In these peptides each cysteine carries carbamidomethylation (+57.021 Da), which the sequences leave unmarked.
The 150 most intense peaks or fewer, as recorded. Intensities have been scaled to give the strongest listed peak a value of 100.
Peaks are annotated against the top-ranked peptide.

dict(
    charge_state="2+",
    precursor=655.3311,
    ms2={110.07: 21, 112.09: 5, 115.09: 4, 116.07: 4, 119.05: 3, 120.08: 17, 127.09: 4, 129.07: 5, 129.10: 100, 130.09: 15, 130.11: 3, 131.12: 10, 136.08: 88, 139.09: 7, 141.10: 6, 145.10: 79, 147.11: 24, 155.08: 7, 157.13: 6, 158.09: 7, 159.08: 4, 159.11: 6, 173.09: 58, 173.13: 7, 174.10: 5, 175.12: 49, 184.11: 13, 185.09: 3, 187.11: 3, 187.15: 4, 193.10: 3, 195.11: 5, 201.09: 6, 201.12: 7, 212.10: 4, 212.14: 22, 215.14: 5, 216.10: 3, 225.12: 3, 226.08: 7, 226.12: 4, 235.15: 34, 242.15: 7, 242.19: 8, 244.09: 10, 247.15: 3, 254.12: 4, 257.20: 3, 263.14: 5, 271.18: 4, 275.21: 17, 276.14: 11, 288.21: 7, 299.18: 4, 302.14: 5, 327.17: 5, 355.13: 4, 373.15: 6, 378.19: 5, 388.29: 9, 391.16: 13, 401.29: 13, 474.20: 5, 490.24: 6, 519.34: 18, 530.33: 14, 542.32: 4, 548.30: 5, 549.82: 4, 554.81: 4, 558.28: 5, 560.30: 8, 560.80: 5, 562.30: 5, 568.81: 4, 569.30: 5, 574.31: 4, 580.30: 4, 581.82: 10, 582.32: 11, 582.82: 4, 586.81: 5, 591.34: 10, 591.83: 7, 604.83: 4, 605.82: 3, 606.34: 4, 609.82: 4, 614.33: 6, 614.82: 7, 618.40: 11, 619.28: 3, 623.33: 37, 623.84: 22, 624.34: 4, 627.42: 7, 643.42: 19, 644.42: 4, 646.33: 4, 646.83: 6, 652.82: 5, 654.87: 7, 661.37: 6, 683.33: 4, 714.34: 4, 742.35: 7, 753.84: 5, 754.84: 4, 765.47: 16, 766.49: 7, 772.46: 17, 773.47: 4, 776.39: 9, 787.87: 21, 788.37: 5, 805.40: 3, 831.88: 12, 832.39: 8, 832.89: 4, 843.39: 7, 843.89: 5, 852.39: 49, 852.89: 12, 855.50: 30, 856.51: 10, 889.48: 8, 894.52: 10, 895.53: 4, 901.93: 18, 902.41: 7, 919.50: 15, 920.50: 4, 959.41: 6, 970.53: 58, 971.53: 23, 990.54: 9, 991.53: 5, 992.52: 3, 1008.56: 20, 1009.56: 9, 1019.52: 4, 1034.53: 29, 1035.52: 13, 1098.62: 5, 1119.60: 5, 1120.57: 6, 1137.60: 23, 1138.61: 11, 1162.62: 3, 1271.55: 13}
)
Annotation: 112.09 (immonium R-NH3) | 158.09 (y1-NH3) | 175.12 (y1) | 212.14 (b2-CH4SO) | 271.18 (y2-NH3) | 276.14 (b2) | 288.21 (y2) | 327.17 (b3-CH4SO) | 391.16 (b3) | 401.29 (y3) | 474.20 (b4-CH4SO) | 530.33 (y4) | 549.82 (y9-CH4SO 2+) | 581.82 (y9 2+) | 582.32 (y9 2+ 13C) | 582.82 (y9 2+ 13C2) | 623.33 (precursor-CH4SO 2+) | 623.84 (precursor-CH4SO 2+ 13C) | 624.34 (precursor-CH4SO 2+ 13C2) | 643.42 (y5) | 644.42 (y5 13C) | 646.33 (precursor-H2O 2+) | 646.83 (precursor-H2O 2+ 13C) | 772.46 (y6) | 773.47 (y6 13C) | 855.50 (y7-CH4SO) | 856.51 (y7-CH4SO 13C) | 919.50 (y7) | 920.50 (y7 13C) | 970.53 (y8-CH4SO) | 971.53 (y8-CH4SO 13C) | 1034.53 (y8) | 1035.52 (y8 13C) | 1098.62 (y9-CH4SO) | 1162.62 (y9)
Candidate peptides:
- M(+15.99)KDM(+15.99)ELELLR: highly likely, 90%
Formula: C54H96N14O19S2; Precursor error: +4.5 ppm; Share of listed intensity explained: 29%; Protein: Laminin subunit beta-3 (LAMB3, Q13751); Taxon: Homo sapiens; Neutral mass: 1308.648 Da

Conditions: The sample was obtained from Homo sapiens. Experimental condition: material: integrin adhesion complexes from keratinocytes; time: 72 h culture; extract: DTBP-crosslinked integrin adhesion complex isolation, in-gel trypsin digestion. Digestion of the proteins employed trypsin. Instrument: Q Exactive HF.